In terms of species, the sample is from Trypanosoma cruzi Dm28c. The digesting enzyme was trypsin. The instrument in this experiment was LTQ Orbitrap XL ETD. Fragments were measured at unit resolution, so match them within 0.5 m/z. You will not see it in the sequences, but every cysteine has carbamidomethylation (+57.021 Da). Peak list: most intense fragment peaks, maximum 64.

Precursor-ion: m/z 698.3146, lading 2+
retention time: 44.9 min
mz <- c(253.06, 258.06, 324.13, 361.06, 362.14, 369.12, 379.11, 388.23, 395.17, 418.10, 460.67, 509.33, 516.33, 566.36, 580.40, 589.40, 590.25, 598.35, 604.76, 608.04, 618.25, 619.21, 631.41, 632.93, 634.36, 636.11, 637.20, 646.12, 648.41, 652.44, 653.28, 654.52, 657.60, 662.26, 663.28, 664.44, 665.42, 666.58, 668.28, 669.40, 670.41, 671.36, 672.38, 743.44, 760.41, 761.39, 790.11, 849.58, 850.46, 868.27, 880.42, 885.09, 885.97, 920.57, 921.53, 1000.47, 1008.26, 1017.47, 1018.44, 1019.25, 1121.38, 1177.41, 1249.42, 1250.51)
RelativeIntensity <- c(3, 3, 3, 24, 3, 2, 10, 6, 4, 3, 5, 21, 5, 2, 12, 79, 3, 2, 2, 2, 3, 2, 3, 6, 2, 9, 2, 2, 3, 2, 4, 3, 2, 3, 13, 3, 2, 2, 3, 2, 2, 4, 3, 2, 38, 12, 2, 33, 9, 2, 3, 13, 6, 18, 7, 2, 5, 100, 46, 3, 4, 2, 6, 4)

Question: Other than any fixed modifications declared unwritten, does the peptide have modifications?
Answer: Negative.

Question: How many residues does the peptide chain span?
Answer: 11 residues long.

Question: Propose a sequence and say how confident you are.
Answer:
  MSCPCPFQLQK	0.99

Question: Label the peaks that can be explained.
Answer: 258.06 (y2-NH3), 361.06 (b3-H2O), 362.14 (b3-H2O 13C), 379.11 (b3), 388.23 (y3), 460.67 (y7++), 509.33 (y8++), 516.33 (y4), 589.40 (y9++), 618.25 (b5-H2O), 636.11 (b5), 637.20 (b5 13C), 663.28 (y5), 664.44 (y5 13C), 743.44 (y6-NH3), 760.41 (y6), 761.39 (y6 13C), 880.42 (b7), 920.57 (y7), 921.53 (y7 13C), 1000.47 (y8-NH3), 1008.26 (b8), 1017.47 (y8), 1018.44 (y8 13C), 1121.38 (b9), 1249.42 (b10), 1250.51 (b10 13C)

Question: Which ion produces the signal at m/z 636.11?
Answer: m/z 636.11 is assigned as b5, that is, the first 5 residues (MSCPC), charge 1+.

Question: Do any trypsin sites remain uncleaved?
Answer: No.